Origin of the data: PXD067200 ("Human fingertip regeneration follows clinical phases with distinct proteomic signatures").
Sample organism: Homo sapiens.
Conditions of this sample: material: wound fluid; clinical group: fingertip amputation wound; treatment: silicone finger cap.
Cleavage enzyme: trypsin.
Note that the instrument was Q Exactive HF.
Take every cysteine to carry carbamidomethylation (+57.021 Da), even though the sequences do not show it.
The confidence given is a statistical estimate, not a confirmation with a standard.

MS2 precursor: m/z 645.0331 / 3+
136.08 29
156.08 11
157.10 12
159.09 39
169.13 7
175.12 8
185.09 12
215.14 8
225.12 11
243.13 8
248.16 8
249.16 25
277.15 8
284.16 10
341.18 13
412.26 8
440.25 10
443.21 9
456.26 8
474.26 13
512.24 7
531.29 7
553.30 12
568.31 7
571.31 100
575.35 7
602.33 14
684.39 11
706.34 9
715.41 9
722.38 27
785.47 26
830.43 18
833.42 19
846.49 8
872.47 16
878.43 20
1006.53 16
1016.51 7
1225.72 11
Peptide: [+42.0106]-LSINTHPSQKPLSITVR
How sure: possible
Ions assigned: 175.12 y1 | 575.35 y5 | 1225.72 y11 | 243.13 b2 | 571.31 b5 | 225.12 b2-H2O | 553.30 b5-H2O | 215.14 a2